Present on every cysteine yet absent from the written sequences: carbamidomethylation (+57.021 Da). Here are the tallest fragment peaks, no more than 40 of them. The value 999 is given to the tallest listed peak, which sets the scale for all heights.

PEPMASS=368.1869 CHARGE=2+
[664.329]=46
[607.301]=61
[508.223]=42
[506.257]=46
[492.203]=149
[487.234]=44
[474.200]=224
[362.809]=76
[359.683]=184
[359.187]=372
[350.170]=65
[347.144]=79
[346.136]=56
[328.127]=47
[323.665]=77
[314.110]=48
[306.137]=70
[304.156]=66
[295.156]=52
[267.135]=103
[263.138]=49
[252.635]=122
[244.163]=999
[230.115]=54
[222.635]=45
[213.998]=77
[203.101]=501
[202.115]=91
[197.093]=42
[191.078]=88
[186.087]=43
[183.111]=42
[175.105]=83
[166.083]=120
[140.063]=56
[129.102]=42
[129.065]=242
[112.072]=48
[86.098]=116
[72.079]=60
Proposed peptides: {"AGTFDPK": "98%"}
Formula: C33H50N8O11 | Explained intensity: 52% | Bonds covered: 5 of 6 | Source protein: Malate dehydrogenase (L484_016089, W9RYI8) | Residues: 184-190
Annotated peaks:
[664.329]=46 y6
[607.301]=61 y5
[508.223]=42 ?
[506.257]=46 y4
[492.203]=149 b5
[487.234]=44 ?
[474.200]=224 b5-H2O
[362.809]=76 ?
[359.683]=184 ?
[359.187]=372 y3
[350.170]=65 ?
[347.144]=79 ?
[346.136]=56 ?
[328.127]=47 ?
[323.665]=77 y6-H2O++
[314.110]=48 ?
[306.137]=70 ?
[304.156]=66 y5++
[295.156]=52 y5-H2O++
[267.135]=103 ?
[263.138]=49 ?
[252.635]=122 ?
[244.163]=999 y2
[230.115]=54 b3
[222.635]=45 ?
[213.998]=77 ?
[203.101]=501 ?
[202.115]=91 a3
[197.093]=42 ?
[191.078]=88 ?
[186.087]=43 ?
[183.111]=42 ?
[175.105]=83 ?
[166.083]=120 ?
[140.063]=56 ?
[129.102]=42 y1-H2O
[129.065]=242 b2
[112.072]=48 ?
[86.098]=116 ?
[72.079]=60 ?

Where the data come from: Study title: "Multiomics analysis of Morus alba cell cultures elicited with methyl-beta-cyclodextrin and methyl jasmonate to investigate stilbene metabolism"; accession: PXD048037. The sample originates from Morus alba. Conditions of this sample: material: suspension culture cells; extract: total protein, phenol extraction, tryptic digest. Digested with trypsin. Acquisition: CID on 6550 iFunnel Q-TOF LC/MS.